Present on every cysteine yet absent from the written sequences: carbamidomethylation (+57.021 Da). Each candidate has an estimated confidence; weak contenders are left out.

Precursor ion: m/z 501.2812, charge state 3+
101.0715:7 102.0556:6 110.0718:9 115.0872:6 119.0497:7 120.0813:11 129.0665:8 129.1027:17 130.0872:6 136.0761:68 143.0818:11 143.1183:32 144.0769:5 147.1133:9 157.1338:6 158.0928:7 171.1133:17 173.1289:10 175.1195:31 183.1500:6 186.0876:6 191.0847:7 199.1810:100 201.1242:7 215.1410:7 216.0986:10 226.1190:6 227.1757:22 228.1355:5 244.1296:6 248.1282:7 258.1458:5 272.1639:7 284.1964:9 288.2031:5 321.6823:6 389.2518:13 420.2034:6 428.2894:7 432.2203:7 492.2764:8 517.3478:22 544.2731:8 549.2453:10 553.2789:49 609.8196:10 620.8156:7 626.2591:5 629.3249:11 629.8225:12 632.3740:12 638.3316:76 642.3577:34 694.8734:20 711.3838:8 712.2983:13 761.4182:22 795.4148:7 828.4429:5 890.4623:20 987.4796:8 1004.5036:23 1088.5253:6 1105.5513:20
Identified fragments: {"y1": 175.1195, "y2": 288.2031, "y3": 389.2518, "y4": 517.3478, "y5": 632.3740, "y6": 761.4182, "y7": 890.4623, "y8": 1004.5036, "y9": 1105.5513, "y9^2": 553.2789, "y10^2": 609.8196, "y11^2": 638.3316, "y12^2": 694.8734, "b2": 227.1757, "b3": 284.1964, "y1-NH3": 158.0928, "y8-NH3": 987.4796, "y9-NH3": 1088.5253, "y9-H2O^2": 544.2731, "y11-H2O^2": 629.3249, "y11-NH3^2": 629.8225, "a2": 199.1810, "internal LG-CO": 143.1183, "internal LG": 171.1133, "internal LT": 215.1410, "internal TN": 216.0986, "internal DK": 244.1296, "E immonium": 102.0556}
Call: LLGLTNEEDKTIR (firm)
Chemical formula: C64H112N18O23
Precursor mass error: +4.7 ppm
Intensity explained: 62%
Bonds covered: 12 of 12
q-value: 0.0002
Residues whose order the peaks leave open: none

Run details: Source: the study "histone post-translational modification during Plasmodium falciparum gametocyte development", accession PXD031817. The sample was taken from Plasmodium falciparum 3D7. The sample: strain: 3D7; material: gametocytes; extract: acid-extracted histones, in-gel digest. Digestion protease: trypsin. MS used: Q Exactive Plus.